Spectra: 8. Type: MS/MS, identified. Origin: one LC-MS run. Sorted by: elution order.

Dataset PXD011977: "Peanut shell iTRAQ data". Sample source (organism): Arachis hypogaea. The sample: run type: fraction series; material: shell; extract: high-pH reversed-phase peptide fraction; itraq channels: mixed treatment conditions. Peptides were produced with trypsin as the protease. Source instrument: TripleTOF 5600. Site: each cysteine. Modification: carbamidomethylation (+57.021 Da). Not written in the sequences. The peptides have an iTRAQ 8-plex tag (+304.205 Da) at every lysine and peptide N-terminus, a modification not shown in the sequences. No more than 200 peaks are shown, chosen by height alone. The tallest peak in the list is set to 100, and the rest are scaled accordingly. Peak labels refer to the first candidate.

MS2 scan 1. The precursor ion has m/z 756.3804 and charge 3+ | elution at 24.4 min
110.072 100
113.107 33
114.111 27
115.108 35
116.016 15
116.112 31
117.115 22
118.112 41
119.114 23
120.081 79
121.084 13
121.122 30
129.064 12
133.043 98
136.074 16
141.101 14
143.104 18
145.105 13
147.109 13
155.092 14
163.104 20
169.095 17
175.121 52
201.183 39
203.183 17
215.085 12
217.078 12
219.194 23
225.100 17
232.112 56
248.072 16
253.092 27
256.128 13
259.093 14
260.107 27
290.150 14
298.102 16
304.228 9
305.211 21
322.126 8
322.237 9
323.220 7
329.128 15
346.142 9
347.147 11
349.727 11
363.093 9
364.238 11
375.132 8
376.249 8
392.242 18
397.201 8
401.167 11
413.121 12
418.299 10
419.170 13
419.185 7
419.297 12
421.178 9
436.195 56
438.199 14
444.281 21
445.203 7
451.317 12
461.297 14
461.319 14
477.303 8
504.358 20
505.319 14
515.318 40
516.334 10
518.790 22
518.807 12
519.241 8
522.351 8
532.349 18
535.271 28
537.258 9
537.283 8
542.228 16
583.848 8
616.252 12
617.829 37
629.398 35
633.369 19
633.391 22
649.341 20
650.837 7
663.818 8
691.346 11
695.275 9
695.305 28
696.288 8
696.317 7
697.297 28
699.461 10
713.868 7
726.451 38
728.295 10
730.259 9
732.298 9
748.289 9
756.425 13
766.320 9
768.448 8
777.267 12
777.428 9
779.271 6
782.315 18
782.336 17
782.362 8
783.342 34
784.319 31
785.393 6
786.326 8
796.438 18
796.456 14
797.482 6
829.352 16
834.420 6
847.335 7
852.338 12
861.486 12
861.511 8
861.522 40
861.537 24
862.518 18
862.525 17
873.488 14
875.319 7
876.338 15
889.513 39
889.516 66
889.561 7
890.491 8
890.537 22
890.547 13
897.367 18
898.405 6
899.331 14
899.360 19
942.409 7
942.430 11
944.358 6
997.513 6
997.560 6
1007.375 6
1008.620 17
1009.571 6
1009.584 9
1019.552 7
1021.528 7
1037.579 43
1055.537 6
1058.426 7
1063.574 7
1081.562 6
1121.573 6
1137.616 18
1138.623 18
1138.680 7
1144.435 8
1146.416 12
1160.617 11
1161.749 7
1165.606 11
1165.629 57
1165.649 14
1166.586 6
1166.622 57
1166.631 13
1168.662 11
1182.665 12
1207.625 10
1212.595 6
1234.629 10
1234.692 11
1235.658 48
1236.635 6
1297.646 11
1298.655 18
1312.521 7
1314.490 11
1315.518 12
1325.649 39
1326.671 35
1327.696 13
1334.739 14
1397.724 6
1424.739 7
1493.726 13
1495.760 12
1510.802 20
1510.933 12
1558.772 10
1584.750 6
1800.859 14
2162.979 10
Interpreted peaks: 175.121 = y1; 290.150 = y2; 542.228 = y4; 329.128 = y5++; 728.295 = y6; 829.352 = y7; 942.430 = y8; 1055.537 = y9; 392.242 = b1; 633.391 = b3; 796.456 = b4; 1063.574 = b7-H2O; 110.072 = H immonium; 136.074 = Y immonium; 113.107 = reporter ion; 114.111 = reporter ion; 115.108 = reporter ion; 116.112 = reporter ion; 117.115 = reporter ion; 118.112 = reporter ion; 119.114 = reporter ion; 121.122 = reporter ion
Best candidate: SIQYPSTMLLTADHDDR, probable, 90%
Modified residues: only the fixed ones
Explained intensity: 16%
Backbone bonds with an ion: 11 of 16
Observed mass: 2266.119 Da

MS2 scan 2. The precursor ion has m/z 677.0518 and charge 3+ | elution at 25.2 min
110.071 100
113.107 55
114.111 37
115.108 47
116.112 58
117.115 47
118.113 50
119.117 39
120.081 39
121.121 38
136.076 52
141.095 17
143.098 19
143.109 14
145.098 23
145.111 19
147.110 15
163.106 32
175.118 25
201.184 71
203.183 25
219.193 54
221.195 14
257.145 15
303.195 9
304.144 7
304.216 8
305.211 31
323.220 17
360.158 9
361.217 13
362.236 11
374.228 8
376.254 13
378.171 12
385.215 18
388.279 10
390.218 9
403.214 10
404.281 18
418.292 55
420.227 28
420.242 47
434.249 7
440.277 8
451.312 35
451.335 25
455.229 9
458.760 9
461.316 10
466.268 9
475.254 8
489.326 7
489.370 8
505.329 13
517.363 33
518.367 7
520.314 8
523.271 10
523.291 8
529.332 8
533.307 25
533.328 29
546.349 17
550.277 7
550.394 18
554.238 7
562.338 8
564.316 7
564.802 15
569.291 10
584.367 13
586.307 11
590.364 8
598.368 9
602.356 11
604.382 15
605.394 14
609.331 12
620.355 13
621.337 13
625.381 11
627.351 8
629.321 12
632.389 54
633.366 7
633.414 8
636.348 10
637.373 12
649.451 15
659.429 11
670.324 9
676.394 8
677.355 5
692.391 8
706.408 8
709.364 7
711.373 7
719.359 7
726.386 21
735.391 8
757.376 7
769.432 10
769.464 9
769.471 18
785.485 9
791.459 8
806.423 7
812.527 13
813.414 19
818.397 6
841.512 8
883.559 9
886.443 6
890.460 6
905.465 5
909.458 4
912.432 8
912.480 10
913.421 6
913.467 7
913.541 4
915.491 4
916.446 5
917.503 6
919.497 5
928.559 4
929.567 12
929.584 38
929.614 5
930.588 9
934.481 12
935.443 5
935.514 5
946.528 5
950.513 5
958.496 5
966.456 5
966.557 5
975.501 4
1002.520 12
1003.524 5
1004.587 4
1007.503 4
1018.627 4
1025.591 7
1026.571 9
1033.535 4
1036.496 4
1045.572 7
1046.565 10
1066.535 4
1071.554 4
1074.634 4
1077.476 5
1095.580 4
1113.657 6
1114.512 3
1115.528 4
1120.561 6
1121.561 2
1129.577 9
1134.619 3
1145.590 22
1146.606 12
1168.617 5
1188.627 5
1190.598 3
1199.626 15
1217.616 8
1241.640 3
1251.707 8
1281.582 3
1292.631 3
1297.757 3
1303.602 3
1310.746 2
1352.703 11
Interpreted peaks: 451.312 = y1; 550.394 = y2; 649.451 = y3; 812.527 = y4; 883.559 = y5; 1113.657 = y7; 420.242 = b1; 533.328 = b2; 632.389 = b3; 769.464 = b4; 458.760 = b5++; 1045.572 = b6; 523.291 = b6++; 609.331 = b8++; 564.802 = b7-H2O++; 1199.626 = b8-H2O; 505.329 = a2; 360.158 = int FET-H2O; 378.171 = int FET; 110.071 = H immonium; 136.076 = Y immonium; 113.107 = reporter ion; 114.111 = reporter ion; 115.108 = reporter ion; 116.112 = reporter ion; 117.115 = reporter ion; 118.113 = reporter ion; 119.117 = reporter ion; 121.121 = reporter ion
Best candidate: DLVHFETAYVVK, confident, 99%
Modified residues: only the fixed ones
Explained intensity: 34%
Backbone bonds with an ion: 11 of 11
Observed mass: 2028.134 Da

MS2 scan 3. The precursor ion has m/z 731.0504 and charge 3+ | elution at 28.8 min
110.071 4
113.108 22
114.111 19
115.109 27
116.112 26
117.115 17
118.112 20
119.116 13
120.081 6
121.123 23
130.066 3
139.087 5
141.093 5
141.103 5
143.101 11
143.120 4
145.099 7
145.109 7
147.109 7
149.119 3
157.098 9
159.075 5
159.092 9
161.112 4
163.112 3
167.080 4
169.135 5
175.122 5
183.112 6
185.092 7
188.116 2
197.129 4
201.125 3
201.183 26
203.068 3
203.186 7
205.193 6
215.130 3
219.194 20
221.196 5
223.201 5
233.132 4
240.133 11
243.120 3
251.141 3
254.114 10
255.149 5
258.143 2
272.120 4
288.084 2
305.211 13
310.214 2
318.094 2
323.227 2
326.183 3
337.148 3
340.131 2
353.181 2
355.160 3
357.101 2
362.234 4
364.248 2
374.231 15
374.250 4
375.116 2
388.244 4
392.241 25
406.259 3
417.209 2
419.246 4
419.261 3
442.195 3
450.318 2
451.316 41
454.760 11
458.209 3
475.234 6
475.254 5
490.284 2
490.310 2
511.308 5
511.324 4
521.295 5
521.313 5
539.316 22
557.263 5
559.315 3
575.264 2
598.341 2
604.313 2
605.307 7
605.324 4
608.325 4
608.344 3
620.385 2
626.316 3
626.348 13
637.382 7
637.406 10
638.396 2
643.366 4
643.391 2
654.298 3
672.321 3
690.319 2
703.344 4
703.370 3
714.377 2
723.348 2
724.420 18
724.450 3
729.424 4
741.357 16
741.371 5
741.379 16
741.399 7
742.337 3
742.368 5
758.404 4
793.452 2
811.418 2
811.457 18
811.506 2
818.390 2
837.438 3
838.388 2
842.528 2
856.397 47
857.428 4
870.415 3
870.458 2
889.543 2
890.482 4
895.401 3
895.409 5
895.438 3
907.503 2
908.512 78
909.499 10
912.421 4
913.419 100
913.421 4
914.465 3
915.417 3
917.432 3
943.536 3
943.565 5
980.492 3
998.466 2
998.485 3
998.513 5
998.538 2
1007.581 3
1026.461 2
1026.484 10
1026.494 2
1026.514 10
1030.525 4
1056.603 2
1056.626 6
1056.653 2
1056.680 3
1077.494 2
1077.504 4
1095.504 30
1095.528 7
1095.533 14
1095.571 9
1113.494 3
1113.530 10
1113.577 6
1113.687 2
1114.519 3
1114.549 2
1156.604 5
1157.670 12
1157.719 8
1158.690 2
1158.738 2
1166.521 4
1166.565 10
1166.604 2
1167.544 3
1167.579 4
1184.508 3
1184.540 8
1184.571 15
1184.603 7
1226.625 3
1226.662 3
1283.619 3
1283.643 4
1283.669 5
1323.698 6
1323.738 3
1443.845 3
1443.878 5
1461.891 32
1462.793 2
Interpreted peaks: 451.316 = y1; 637.406 = y2; 724.420 = y3; 811.457 = y4; 908.512 = y5; 454.760 = y5++; 1007.581 = y6; 392.241 = b1; 539.316 = b2; 626.348 = b3; 741.371 = b4; 856.397 = b5; 913.421 = b6; 1026.514 = b7; 1113.530 = b8; 1184.571 = b9; 1283.643 = b10; 793.452 = y4-H2O; 521.295 = b2-H2O; 608.325 = b3-H2O; 723.348 = b4-H2O; 838.388 = b5-H2O; 895.409 = b6-H2O; 1095.528 = b8-H2O; 1166.565 = b9-H2O; 364.248 = a1; 511.324 = a2; 598.341 = a3; 998.513 = a7; 240.133 = int GLS-H2O; 258.143 = int GLS; 288.084 = int DDG; 318.094 = int SDD; 375.116 = int SDDG; 159.092 = W immonium; 305.211 = whole tag; 113.108 = reporter ion; 114.111 = reporter ion; 115.109 = reporter ion; 116.112 = reporter ion; 117.115 = reporter ion; 118.112 = reporter ion; 119.116 = reporter ion; 121.123 = reporter ion
Best candidate: SFSDDGLSAVPSSWK, confident, 99%
Modified residues: only the fixed ones
Explained intensity: 41%
Backbone bonds with an ion: 14 of 14
Observed mass: 2190.129 Da

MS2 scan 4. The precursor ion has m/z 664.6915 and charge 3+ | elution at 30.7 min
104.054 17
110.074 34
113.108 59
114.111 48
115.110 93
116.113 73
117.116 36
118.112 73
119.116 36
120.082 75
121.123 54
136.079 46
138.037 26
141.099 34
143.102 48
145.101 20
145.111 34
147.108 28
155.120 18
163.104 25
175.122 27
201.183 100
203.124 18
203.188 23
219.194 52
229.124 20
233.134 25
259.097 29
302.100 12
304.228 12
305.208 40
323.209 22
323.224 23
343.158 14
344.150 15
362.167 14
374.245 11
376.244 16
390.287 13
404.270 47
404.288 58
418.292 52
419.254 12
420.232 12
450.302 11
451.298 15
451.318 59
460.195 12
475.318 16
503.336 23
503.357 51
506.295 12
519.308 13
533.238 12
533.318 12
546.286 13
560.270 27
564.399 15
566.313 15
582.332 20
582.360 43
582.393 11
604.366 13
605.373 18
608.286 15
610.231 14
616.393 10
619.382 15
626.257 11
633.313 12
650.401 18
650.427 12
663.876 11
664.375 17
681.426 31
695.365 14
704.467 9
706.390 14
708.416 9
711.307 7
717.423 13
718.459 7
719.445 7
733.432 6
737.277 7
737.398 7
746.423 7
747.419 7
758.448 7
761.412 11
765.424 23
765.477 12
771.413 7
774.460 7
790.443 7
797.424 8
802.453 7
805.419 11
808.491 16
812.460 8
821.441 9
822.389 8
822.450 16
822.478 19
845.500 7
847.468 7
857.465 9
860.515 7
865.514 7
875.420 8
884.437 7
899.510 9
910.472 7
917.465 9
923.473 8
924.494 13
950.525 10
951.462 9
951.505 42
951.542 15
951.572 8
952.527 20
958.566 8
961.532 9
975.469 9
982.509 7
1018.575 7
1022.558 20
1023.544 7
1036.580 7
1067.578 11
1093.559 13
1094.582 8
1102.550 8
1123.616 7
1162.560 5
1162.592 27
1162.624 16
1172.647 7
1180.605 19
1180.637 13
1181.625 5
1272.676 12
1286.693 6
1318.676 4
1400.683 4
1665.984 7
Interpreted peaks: 451.318 = y1; 582.360 = y2; 681.426 = y3; 812.460 = y4; 899.510 = y5; 404.288 = b1; 503.357 = b2; 650.427 = b3; 822.478 = b5; 951.505 = b6; 1022.558 = b7; 1180.605 = b9; 952.527 = y6-H2O; 1162.592 = b9-H2O; 302.100 = int DGE; 104.054 = M immonium; 113.108 = reporter ion; 114.111 = reporter ion; 115.110 = reporter ion; 116.113 = reporter ion; 117.116 = reporter ion; 118.112 = reporter ion; 119.116 = reporter ion
Best candidate: VVFDGEAASMVMK, confident, 99%
Modified residues: only the fixed ones
Explained intensity: 30%
Backbone bonds with an ion: 11 of 12
Protein's organism: Arachis hypogaea
Observed mass: 1991.053 Da

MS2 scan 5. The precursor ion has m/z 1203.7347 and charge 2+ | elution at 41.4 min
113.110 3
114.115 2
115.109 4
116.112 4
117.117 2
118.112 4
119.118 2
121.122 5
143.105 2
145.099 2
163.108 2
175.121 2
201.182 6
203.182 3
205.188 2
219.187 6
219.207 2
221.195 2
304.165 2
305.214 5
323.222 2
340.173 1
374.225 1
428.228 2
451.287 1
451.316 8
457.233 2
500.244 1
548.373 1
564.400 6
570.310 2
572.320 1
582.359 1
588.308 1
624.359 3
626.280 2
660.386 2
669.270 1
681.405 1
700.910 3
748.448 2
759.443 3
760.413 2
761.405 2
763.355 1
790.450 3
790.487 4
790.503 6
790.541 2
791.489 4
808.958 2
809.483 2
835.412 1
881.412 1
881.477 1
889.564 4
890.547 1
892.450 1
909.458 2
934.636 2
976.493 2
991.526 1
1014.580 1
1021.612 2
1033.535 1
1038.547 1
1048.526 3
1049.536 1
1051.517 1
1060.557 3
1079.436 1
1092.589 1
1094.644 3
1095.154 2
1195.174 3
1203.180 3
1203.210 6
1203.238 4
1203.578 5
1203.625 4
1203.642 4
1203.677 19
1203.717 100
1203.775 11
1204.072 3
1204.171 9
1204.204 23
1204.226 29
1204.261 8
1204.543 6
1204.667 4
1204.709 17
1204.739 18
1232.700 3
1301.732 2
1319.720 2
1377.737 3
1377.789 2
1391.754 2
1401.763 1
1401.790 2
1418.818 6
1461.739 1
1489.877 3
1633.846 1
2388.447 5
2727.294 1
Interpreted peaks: 451.316 = y1; 564.400 = y2; 790.503 = y4; 889.564 = y5; 1232.700 = b8; 1319.720 = b9; 660.386 = b9++; 1418.818 = b10; 759.443 = b11++; 892.450 = b5-NH3; 1301.732 = b9-H2O; 1401.790 = b10-NH3; 700.910 = b10-H2O++; 1204.709 = a8; 1203.717 = parent++; 305.214 = whole tag; 113.110 = reporter ion; 114.115 = reporter ion; 115.109 = reporter ion; 116.112 = reporter ion; 117.117 = reporter ion; 118.112 = reporter ion; 119.118 = reporter ion; 121.122 = reporter ion
Best candidate: YRPGMPILSVVVPEIK, probable, 90%
Modified residues: only the fixed ones
Explained intensity: 40%
Backbone bonds with an ion: 7 of 15
Protein's organism: Arachis hypogaea
Observed mass: 2405.455 Da

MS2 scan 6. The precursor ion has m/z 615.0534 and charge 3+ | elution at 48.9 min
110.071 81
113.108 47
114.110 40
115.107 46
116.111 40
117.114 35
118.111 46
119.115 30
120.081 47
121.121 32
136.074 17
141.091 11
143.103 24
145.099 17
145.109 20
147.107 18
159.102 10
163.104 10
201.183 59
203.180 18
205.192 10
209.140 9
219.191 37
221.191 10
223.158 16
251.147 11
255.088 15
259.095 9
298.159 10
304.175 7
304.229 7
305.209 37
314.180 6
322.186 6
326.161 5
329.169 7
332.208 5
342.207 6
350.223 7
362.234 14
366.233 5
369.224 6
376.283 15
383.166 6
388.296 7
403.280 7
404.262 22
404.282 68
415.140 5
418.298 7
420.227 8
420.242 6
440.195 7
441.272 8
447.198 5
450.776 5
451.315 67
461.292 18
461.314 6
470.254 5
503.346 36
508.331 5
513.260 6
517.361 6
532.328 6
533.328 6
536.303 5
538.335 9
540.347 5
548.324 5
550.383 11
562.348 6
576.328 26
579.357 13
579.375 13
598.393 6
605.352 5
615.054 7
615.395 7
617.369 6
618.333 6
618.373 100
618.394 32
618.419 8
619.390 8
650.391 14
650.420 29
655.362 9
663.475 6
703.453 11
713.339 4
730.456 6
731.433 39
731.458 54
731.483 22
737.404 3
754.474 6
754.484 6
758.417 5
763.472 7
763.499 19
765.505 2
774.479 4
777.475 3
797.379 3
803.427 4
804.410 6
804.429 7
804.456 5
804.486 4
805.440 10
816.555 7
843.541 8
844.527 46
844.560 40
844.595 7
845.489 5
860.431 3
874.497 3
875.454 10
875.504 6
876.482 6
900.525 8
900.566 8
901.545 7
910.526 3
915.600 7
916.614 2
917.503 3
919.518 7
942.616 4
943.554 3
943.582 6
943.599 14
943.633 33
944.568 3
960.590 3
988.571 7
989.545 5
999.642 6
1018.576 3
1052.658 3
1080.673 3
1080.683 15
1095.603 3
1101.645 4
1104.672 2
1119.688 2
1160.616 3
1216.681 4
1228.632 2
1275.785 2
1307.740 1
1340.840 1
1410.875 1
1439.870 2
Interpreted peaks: 579.375 = y2; 650.420 = y3; 763.499 = y4; 900.566 = y5; 450.776 = y5++; 999.642 = y6; 1340.840 = y9; 1439.870 = y10; 404.282 = b1; 503.346 = b2; 618.373 = b3; 731.458 = b4; 844.560 = b5; 943.599 = b6; 1080.683 = b7; 562.348 = y2-NH3; 376.283 = a1; 816.555 = a5; 322.186 = int HIA; 441.272 = int VDLI; 754.484 = int HIAK; 110.071 = H immonium; 113.108 = reporter ion; 114.110 = reporter ion; 115.107 = reporter ion; 116.111 = reporter ion; 117.114 = reporter ion; 118.111 = reporter ion; 119.115 = reporter ion; 121.121 = reporter ion
Best candidate: VVDLIVHIAKQ, confident, 99%
Modified residues: only the fixed ones
Explained intensity: 40%
Backbone bonds with an ion: 9 of 10
Observed mass: 1842.138 Da

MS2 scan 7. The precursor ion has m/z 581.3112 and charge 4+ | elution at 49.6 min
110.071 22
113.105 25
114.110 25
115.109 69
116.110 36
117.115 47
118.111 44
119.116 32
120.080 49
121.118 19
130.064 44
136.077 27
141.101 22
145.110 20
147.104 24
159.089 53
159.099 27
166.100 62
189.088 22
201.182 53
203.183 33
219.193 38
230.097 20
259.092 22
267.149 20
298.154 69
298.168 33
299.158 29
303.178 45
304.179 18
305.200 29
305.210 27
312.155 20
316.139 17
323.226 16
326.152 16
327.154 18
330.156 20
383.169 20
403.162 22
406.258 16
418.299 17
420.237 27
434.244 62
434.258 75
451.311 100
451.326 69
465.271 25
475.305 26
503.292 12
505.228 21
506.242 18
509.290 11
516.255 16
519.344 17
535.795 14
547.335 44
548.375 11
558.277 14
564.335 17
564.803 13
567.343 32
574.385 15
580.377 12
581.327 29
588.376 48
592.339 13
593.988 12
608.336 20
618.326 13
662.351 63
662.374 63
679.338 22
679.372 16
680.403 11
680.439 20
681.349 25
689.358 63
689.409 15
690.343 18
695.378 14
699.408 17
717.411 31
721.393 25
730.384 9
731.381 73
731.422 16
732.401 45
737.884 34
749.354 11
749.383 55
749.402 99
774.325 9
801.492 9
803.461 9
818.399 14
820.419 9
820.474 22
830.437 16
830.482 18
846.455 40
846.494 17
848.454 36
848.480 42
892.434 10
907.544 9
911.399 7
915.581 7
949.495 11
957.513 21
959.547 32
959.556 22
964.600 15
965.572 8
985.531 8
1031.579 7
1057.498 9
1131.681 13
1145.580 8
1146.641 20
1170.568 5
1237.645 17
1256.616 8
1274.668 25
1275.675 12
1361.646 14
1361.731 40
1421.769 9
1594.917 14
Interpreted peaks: 451.311 = y1; 588.376 = y2; 717.411 = y3; 846.455 = y4; 959.547 = y5; 1274.668 = y7; 681.349 = y8++; 737.884 = y9++; 434.258 = b1; 547.335 = b2; 662.374 = b3; 749.402 = b4; 848.454 = b5; 699.408 = y3-H2O; 564.803 = y6-NH3++; 731.381 = b4-H2O; 830.437 = b5-H2O; 406.258 = a1; 519.344 = a2; 721.393 = a4; 110.071 = H immonium; 159.089 = W immonium; 305.210 = whole tag; 113.105 = reporter ion; 114.110 = reporter ion; 115.109 = reporter ion; 116.110 = reporter ion; 117.115 = reporter ion; 118.111 = reporter ion; 119.116 = reporter ion; 121.118 = reporter ion; 1275.675 = y7 M+1
Best candidate: ELDSVLSEWLEEHK, confident, 99%
Modified residues: only the fixed ones
Explained intensity: 36%
Backbone bonds with an ion: 12 of 13
Observed mass: 2321.216 Da

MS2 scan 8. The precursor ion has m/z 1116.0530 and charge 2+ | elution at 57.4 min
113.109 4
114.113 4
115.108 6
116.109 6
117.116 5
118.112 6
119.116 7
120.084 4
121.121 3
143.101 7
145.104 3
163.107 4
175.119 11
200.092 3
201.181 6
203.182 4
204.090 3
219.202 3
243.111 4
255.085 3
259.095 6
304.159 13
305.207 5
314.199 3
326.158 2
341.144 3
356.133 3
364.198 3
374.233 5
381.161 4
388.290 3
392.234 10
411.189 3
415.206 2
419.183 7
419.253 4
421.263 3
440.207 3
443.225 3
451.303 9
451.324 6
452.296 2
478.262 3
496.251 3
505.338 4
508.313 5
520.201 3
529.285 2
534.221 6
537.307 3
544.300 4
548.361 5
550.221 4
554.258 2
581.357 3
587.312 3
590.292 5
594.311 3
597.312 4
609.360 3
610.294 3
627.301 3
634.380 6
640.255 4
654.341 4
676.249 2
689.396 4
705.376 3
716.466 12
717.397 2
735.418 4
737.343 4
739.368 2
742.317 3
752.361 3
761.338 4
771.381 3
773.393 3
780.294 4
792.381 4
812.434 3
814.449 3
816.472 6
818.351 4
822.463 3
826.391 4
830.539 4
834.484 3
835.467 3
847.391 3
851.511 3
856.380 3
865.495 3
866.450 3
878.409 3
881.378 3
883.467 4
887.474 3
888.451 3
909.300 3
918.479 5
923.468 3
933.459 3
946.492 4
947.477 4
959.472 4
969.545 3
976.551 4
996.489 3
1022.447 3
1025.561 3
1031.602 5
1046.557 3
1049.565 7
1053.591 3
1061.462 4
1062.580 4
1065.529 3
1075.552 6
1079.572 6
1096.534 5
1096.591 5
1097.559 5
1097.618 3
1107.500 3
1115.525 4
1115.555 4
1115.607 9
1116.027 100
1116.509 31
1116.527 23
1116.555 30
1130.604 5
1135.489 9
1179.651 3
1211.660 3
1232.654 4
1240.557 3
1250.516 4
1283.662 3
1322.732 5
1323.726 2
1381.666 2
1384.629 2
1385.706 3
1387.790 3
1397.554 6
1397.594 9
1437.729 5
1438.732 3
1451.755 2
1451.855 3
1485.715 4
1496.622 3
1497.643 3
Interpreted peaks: 175.119 = y1; 304.159 = y2; 419.183 = y3; 534.221 = y4; 780.294 = y6; 1135.489 = y9; 1250.516 = y10; 1397.594 = y11; 505.338 = b2; 634.380 = b3; 735.418 = b4; 834.484 = b5; 1096.591 = b7; 1322.732 = b9; 717.397 = b4-H2O; 816.472 = b5-H2O; 113.109 = reporter ion; 114.113 = reporter ion; 115.108 = reporter ion; 116.109 = reporter ion; 117.116 = reporter ion; 118.112 = reporter ion; 119.116 = reporter ion; 121.121 = reporter ion; 1323.726 = b9 M+1
Best candidate: SIETVFDLLEMDDDER, confident, 99%
Modified residues: only the fixed ones
Explained intensity: 18%
Backbone bonds with an ion: 12 of 15
Observed mass: 2230.091 Da